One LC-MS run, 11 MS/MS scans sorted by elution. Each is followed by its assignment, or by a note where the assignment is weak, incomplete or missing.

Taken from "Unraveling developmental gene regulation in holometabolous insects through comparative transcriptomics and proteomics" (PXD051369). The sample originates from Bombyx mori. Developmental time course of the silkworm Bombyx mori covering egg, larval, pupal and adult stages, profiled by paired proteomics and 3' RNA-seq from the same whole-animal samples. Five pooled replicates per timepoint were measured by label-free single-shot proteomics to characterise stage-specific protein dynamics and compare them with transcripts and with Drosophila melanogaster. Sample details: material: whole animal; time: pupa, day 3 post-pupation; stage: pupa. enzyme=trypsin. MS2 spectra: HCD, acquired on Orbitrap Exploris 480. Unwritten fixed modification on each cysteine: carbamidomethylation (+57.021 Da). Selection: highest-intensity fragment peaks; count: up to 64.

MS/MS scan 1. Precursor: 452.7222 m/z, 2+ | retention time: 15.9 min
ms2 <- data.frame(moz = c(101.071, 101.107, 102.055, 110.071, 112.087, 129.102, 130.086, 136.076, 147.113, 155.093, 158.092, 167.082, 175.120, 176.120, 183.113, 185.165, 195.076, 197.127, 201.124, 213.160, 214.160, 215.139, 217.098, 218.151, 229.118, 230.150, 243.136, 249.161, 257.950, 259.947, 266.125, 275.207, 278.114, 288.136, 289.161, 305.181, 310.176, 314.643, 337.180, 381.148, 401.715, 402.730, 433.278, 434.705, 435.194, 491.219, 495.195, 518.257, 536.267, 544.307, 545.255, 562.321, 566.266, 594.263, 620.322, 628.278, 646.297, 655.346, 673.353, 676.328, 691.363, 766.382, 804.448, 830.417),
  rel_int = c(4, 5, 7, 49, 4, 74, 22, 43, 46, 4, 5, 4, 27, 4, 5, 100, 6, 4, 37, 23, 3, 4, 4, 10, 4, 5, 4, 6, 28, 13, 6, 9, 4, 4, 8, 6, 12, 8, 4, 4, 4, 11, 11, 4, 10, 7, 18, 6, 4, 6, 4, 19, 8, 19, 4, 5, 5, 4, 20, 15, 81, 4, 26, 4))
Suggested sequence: HQDNVYK selected as M+1, probability 98%
Mods: none
Intensity explained: 34%
Bonds covered: 5 of 6
Residues the ladder does not order: H1-Q2
Peak identities:
  101.071 imm(Q)
  101.107 imm(K)
  110.071 imm(H)
  129.102 y1-H2O
  130.086 y1-NH3
  136.076 imm(Y)
  147.113 y1
  266.125 b2
  310.176 y2
  381.148 b3
  495.195 b4
  566.266 a5
  594.263 b5

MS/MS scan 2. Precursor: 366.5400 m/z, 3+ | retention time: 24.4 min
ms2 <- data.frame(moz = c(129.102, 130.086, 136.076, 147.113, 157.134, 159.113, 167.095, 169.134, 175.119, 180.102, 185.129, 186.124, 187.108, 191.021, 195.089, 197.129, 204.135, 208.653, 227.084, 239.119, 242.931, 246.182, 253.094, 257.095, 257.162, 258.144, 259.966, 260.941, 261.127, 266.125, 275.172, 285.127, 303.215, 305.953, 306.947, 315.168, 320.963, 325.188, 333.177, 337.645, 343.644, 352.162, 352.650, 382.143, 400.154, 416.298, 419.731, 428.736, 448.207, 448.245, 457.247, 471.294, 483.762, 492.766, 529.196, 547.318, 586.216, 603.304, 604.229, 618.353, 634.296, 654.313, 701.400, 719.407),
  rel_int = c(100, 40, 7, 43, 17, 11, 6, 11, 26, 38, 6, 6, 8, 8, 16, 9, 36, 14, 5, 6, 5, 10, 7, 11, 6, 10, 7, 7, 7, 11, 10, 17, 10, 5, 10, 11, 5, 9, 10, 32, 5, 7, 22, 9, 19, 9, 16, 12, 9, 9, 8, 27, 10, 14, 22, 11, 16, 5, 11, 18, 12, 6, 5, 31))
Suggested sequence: LAGHTSDLKR, probability 99%
Mods: none
Precursor error: -0.7 ppm
Intensity explained: 24%
Bonds covered: 8 of 9
Residues the ladder does not order: S6-D7
Peak identities:
  157.134 a2
  175.119 y1
  185.129 b2
  208.653 y3++
  257.162 y4-H2O++
  266.125 internal AGH
  303.215 y2
  416.298 y3
  419.731 y7-H2O++
  428.736 y7++
  448.245 y8-H2O++
  457.247 y8++
  483.762 y9-H2O++
  492.766 y9++
  618.353 y5
  701.400 y6-H2O
  719.407 y6

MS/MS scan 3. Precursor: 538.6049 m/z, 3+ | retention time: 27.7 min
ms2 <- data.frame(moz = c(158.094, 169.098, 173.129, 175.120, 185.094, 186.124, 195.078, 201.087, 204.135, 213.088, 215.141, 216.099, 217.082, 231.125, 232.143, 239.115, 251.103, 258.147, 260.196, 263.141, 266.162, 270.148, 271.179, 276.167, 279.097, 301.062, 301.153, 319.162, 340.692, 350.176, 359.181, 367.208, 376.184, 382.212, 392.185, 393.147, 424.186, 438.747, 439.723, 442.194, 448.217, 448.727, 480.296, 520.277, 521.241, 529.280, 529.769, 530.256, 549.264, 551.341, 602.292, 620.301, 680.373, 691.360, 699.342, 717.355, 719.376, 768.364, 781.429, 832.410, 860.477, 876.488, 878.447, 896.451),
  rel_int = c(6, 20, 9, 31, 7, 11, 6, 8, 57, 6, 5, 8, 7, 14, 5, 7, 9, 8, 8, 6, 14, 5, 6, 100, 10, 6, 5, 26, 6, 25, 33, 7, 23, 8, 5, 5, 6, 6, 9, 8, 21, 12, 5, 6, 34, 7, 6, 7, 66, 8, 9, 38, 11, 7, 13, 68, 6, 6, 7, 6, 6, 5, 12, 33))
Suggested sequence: KHTLAETDPATGDTR selected as M+1, probability 99%
Mods: none
Intensity explained: 62%
Bonds covered: 11 of 14
Residues the ladder does not order: K1-H2, A5-E6, G12-D13
Peak identities:
  158.094 y1-NH3
  169.098 internal PA
  175.120 y1
  185.094 internal DP-CO
  201.087 internal AE
  213.088 internal DP
  215.141 internal TL
  216.099 y4-NH3++
  217.082 internal TD
  239.115 internal HT
  266.162 b2
  270.148 internal PAT
  276.167 y2
  340.692 b6++
  359.181 y7++
  367.208 b3
  382.212 b7-H2O++
  439.723 b8-H2O++
  442.194 internal PATGD
  448.217 y4
  448.727 b8++
  480.296 b4
  549.264 y5
  602.292 y6-H2O
  620.301 y6
  680.373 b6
  699.342 y7-H2O
  717.355 y7
  781.429 b7
  878.447 b8-H2O
  896.451 b8

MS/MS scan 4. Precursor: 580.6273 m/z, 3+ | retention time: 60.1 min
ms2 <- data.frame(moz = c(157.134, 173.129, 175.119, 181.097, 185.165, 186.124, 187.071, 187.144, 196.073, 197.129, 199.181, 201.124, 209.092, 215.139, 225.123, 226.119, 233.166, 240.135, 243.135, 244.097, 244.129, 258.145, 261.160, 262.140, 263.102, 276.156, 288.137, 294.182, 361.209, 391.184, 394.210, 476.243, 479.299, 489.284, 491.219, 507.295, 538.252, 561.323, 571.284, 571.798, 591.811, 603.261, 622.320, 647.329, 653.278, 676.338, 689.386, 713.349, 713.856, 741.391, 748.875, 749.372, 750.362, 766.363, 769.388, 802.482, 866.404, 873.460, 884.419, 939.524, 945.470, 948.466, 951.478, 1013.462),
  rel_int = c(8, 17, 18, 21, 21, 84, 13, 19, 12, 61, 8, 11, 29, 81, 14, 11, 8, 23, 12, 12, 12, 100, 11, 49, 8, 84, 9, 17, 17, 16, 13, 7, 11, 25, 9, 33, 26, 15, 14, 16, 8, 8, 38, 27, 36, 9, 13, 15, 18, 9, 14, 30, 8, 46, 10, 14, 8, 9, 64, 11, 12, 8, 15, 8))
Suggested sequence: ELADQNEHLQSLVDK selected as M+1, probability 99%
Mods: none
Intensity explained: 25%
Bonds covered: 9 of 14
Residues the ladder does not order: E1-L2, D4-Q5, N6-E7, S11-L12, D14-K15
Peak identities:
  215.139 a2
  225.123 b2-H2O
  243.135 b2
  244.129 y2-H2O
  262.140 y2
  361.209 y3
  561.323 y5
  591.811 y10++
  647.329 y11-NH3++
  689.386 y6
  713.349 y12++
  713.856 y12++ M+1
  748.875 y13++
  749.372 y13++ M+1
  802.482 y7
  939.524 y8

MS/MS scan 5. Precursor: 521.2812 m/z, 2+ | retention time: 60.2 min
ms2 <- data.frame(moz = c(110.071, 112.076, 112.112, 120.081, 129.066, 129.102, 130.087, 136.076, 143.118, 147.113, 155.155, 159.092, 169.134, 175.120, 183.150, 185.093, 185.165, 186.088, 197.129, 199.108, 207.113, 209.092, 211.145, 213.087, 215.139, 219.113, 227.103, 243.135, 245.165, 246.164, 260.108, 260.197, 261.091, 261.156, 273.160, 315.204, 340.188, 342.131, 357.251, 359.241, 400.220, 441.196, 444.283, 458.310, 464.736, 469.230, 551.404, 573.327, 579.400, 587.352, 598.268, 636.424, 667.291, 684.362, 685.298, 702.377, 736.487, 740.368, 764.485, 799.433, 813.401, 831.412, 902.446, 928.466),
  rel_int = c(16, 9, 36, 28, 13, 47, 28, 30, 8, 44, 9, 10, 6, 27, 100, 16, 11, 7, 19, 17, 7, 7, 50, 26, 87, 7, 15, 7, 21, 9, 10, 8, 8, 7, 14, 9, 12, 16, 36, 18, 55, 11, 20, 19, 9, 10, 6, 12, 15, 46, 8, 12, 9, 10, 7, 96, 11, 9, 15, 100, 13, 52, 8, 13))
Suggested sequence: [Delta:H(2)C(2)]-LAEEESPIK, probability 75%; alternatively something else, probability 25%
Peak identities:
  112.112 a1
  129.102 y1-H2O
  130.087 y1-NH3
  147.113 y1
  183.150 a2
  211.145 b2
  260.197 y2
  340.188 b3
  357.251 y3
  444.283 y4
  469.230 b4
  573.327 y5
  598.268 b5
  667.291 b6-H2O
  684.362 y6-H2O
  685.298 b6
  813.401 y7-H2O
  831.412 y7
  902.446 y8

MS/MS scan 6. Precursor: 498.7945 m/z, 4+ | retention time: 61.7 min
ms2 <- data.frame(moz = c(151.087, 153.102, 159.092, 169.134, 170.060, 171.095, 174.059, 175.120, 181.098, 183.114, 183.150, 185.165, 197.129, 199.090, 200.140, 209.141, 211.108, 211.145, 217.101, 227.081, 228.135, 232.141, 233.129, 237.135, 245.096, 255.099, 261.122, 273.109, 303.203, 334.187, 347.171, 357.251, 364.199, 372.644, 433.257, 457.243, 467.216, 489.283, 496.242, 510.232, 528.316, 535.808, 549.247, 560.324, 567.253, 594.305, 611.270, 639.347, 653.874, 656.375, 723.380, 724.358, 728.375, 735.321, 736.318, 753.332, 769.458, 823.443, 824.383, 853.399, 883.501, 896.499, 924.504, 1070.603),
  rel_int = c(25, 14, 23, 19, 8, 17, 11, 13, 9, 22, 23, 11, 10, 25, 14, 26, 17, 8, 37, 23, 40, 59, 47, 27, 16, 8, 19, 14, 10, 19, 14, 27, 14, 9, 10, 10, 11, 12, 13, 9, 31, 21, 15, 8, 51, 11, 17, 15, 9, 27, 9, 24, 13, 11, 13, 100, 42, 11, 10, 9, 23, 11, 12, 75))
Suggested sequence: no confident match

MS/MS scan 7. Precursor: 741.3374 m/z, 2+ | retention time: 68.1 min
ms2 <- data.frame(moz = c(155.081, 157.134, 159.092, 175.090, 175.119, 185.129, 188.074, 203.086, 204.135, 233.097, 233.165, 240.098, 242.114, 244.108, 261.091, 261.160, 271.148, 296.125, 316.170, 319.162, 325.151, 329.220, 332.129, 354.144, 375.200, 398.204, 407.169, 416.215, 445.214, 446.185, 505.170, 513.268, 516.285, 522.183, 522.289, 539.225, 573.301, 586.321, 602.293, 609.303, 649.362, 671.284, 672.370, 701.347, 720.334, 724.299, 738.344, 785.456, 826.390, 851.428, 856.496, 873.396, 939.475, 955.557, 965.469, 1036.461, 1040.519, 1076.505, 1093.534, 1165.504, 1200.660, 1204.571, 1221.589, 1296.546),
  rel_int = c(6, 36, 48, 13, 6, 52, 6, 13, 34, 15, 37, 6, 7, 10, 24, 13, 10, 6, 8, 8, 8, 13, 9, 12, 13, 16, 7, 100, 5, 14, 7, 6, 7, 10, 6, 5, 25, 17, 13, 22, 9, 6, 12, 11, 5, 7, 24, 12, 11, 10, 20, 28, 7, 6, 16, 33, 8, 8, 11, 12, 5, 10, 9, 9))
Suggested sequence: IAMEYGDDGLPDGK selected as M+1, probability 99%
Mods: none
Intensity explained: 39%
Bonds covered: 9 of 13
Residues the ladder does not order: I1-A2, G6-D7, G9-L10, G13-K14
Peak identities:
  157.134 a2
  185.129 b2
  204.135 y2
  316.170 b3
  319.162 y3
  332.129 internal AME
  398.204 y4-H2O
  416.215 y4
  445.214 b4
  586.321 y6
  701.347 y7
  873.396 y9
  1036.461 y10
  1165.504 y11
  1296.546 y12

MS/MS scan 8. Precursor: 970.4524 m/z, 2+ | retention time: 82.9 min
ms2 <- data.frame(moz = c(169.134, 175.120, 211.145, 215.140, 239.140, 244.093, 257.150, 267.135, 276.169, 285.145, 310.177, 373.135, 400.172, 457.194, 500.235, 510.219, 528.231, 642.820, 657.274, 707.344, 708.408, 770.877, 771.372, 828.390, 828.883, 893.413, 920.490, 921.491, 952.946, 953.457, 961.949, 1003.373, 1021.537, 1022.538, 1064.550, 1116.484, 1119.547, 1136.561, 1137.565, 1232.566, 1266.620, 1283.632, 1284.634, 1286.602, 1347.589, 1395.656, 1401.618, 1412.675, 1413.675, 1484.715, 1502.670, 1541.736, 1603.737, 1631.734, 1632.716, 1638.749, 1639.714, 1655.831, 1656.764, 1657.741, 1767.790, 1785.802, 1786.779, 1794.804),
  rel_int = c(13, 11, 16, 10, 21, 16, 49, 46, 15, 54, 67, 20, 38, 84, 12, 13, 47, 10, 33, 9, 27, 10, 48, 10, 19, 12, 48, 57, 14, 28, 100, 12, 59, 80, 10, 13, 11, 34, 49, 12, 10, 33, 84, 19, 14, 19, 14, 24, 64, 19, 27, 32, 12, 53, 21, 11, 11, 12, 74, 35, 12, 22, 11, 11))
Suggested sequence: [Acetyl]-IEDGAEFDTPDRLEYK, probability 90%
Mods: acetylation on the N-terminus
Precursor error: +2.9 ppm
Intensity explained: 50%
Bonds covered: 10 of 15
Residues the ladder does not order: I1-E2, P10-D11, R12-E14, Y15-K16
Peak identities:
  244.093 internal DGA
  257.150 a2
  267.135 b2-H2O
  285.145 b2
  310.177 y2
  373.135 internal EDGA
  400.172 b3
  457.194 b4
  500.235 a5
  510.219 b5-H2O
  528.231 b5
  657.274 b6
  708.408 y5
  770.877 y13++
  828.390 y14++
  920.490 y7
  921.491 y7 M+1
  961.949 prec-NH3++
  1021.537 y8
  1119.547 y9-NH3
  1136.561 y9
  1283.632 y10
  1395.656 y11-NH3
  1412.675 y11
  1638.749 y14-NH3
  1767.790 y15-NH3

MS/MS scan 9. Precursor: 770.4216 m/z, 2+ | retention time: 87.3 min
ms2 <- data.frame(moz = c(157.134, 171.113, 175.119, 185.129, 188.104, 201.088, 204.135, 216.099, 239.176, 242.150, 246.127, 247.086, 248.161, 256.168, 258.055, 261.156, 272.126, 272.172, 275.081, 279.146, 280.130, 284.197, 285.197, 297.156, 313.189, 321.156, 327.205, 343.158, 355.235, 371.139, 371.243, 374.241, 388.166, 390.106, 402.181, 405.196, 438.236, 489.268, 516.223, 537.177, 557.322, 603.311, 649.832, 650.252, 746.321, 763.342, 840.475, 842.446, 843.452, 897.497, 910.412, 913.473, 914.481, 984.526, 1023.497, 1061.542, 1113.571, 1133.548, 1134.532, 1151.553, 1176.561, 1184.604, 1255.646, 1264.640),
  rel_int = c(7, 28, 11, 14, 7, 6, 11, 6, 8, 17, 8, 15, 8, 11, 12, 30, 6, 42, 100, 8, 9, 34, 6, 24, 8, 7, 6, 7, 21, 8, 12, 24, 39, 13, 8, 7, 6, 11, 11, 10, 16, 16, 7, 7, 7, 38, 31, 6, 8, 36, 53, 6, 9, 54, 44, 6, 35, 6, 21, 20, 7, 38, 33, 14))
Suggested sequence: AVIAAESGPSVWVPR selected as M+1, probability 99%
Mods: none
Intensity explained: 36%
Bonds covered: 11 of 14
Residues the ladder does not order: A1-V2, P9-V11
Peak identities:
  171.113 b2
  175.119 y1
  256.168 internal IAA
  272.126 internal AAE
  272.172 y2
  284.197 b3
  355.235 b4
  371.243 y3
  557.322 y4
  840.475 y7
  897.497 y8
  984.526 y9
  1113.571 y10
  1184.604 y11
  1255.646 y12

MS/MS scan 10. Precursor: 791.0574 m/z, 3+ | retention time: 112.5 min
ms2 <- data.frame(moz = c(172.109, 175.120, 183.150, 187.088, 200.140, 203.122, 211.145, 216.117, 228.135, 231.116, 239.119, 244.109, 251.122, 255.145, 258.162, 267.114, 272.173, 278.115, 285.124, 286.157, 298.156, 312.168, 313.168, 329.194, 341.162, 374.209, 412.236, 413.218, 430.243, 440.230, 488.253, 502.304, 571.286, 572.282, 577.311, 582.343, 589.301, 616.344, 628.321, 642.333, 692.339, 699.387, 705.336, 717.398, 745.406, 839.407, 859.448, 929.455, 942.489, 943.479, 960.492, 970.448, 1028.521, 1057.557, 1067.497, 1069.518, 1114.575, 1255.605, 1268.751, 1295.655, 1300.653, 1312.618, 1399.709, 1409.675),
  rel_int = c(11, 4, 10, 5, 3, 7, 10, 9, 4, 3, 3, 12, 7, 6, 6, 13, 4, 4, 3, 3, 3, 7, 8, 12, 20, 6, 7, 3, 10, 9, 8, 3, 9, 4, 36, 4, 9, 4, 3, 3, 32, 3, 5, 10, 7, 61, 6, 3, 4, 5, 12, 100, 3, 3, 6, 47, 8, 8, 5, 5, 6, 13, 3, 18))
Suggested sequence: GWKPLYNTPGWVMFDFTGPR selected as M+2, probability 99%
Mods: none
Intensity explained: 82%
Bonds covered: 16 of 19
Residues the ladder does not order: G1-W2, K3-L5
Peak identities:
  175.120 y1
  183.150 internal PL-CO
  203.122 internal VM-CO
  211.145 internal PL
  216.117 a2
  231.116 internal VM
  244.109 b2
  255.145 y2-NH3
  258.162 internal WV-CO
  272.173 y2
  278.115 internal YN
  286.157 internal WV
  312.168 y3-NH3
  329.194 y3
  341.162 internal PGW
  374.209 internal PLY
  412.236 y4-H2O
  413.218 y4-NH3
  430.243 y4
  440.230 internal PGWV
  488.253 internal PLYN
  502.304 internal KPLY
  577.311 y5
  582.343 b5
  589.301 internal PLYNT
  692.339 y6
  705.336 y12++
  745.406 b6
  839.407 y7
  859.448 b7
  942.489 b8-H2O
  943.479 b8-NH3
  960.492 b8
  970.448 y8
  1057.557 b9
  1069.518 y9
  1114.575 b10
  1255.605 y10
  1300.653 b11
  1312.618 y11
  1399.709 b12
  1409.675 y12

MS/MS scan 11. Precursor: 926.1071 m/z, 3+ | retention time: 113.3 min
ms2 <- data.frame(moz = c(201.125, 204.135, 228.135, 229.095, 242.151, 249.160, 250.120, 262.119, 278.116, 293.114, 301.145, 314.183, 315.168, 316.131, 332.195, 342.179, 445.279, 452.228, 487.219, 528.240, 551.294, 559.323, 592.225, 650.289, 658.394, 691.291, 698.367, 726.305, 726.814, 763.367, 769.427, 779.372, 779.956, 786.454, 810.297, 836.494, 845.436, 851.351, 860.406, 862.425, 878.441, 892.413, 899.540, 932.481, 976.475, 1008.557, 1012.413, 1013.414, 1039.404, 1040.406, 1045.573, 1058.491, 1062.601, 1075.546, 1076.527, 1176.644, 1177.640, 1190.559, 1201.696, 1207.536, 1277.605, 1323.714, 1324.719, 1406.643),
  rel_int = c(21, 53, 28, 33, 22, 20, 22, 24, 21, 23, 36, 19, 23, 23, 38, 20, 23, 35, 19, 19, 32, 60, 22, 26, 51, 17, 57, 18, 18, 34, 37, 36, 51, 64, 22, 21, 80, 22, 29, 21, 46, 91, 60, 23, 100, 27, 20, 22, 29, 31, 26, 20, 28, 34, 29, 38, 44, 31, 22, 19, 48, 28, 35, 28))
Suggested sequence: VSEEM[Oxidation]FNADIN[Deamidated]NAFNYIQVNLQGK selected as M+1, probability 35%; alternatively VSEEM[Oxidation]FNADINN[Deamidated]AFNYIQVNLQGK selected as M+1, probability 30%; alternatively VSEEM[Oxidation]FN[Deamidated]ADINNAFNYIQVNLQGK selected as M+1, probability 20%; alternatively VSEEM[Oxidation]FNADINNAFNYIQVNLQGK selected as M+2, probability 5%
Peak identities for the first candidate:
  204.135 y2
  314.183 y3-H2O
  315.168 y3-NH3
  332.195 y3
  342.179 internal QVN
  445.279 y4
  559.323 y5
  658.394 y6
  769.427 y7-NH3
  786.454 y7
  899.540 y8
  1039.404 b9
  1040.406 b9 M+1
  1045.573 y9-NH3
  1062.601 y9
  1176.644 y10
  1177.640 y10 M+1
  1323.714 y11
  1324.719 y11 M+1